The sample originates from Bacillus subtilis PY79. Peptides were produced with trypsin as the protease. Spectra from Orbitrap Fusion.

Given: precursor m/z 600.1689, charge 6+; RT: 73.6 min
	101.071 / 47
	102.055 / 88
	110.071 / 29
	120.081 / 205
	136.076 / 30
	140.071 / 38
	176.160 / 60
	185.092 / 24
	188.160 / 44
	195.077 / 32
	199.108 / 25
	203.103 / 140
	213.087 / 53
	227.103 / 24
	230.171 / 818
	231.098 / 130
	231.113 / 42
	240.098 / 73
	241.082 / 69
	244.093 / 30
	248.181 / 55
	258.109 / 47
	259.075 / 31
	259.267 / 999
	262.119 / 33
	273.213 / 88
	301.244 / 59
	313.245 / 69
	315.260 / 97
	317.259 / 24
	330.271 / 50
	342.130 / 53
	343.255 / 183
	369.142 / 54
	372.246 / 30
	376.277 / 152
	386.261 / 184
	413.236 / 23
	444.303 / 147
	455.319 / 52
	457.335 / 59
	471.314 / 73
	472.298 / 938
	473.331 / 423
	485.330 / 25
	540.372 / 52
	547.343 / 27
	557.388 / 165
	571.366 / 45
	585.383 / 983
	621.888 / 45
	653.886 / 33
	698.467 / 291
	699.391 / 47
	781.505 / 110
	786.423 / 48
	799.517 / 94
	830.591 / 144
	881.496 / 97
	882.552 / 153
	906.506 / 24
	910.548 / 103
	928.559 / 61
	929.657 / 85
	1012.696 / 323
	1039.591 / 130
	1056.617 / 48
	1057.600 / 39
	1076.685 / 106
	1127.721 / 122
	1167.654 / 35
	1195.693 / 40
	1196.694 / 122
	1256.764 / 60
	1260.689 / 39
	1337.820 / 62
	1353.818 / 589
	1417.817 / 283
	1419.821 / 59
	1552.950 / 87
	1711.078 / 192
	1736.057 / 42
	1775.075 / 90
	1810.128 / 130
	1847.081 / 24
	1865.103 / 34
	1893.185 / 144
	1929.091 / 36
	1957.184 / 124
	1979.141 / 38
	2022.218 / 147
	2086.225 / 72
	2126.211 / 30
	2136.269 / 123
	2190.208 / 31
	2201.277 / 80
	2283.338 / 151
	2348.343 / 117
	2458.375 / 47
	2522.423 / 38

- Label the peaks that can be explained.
  376.277 is y1; 473.331 is y2; 830.591 is y3; 929.657 is y4; 1076.685 is y5; 1417.817 is y8; 1775.075 is y9; 343.255 is b1; 472.298 is b2; 585.383 is b3; 698.467 is b4; 799.517 is b5; 928.559 is b6; 1057.600 is b7; 455.319 is y2-H2O; 1012.696 is y5-CH4SO; 1127.721 is y6-CH4SO; 1256.764 is y7-CH4SO; 1353.818 is y8-CH4SO; 1711.078 is y9-CH4SO; 1957.184 is y11-CH4SO; 2086.225 is y12-CH4SO; 781.505 is b5-H2O; 910.548 is b6-H2O; 1039.591 is b7-H2O; 1167.654 is b8-H2O; 315.260 is a1; 444.303 is a2; 557.388 is a3; 342.130 is int. PED; 699.391 is int. K[TMT6plex]PED; 101.071 is imm Q; 102.055 is imm E; 120.081 is imm F; 230.171 is whole tag

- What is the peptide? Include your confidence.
  [TMT6plex]-LELLTEEQFNEM[Oxidation]VK[TMT6plex]PEDM[Oxidation]VK[TMT6plex]PK[TMT6plex] (very strong)